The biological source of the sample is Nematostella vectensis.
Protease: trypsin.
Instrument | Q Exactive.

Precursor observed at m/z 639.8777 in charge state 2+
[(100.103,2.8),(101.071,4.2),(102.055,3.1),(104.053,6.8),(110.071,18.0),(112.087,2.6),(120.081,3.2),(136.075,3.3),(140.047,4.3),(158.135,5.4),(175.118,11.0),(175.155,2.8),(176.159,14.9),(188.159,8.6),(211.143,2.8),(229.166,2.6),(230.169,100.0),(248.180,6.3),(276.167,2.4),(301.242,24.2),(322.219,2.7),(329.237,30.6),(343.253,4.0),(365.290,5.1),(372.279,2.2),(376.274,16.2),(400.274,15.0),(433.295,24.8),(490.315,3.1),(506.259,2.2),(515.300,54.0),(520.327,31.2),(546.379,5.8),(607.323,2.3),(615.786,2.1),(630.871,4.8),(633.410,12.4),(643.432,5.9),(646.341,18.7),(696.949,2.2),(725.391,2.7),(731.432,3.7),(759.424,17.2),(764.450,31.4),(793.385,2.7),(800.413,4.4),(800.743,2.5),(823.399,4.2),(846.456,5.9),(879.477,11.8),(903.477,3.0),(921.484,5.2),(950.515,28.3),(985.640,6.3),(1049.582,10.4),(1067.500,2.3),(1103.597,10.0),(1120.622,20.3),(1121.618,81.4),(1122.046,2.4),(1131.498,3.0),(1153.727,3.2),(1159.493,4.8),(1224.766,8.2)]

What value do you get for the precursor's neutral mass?
The calculation (m/z − 1.00728) × 2 returns 1277.741 Da.

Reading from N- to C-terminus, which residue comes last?
Lysine (K).

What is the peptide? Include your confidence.
[TMT6plex]-VADMISGK[TMT6plex] [confident, 99%]

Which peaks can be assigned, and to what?
y1	376.27
y2	433.30
y3	520.33
y4	633.41
y5	764.45
y6	879.48
y7	950.52
b1	329.24
b2	400.27
b3	515.30
b4	646.34
b5	759.42
b6	846.46
b7	903.48
a1	301.24
a2	372.28
a5	731.43
prec-H2O^2+	630.87
immonium M	104.05
intact tag	230.17

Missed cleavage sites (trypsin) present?
Zero missed sites.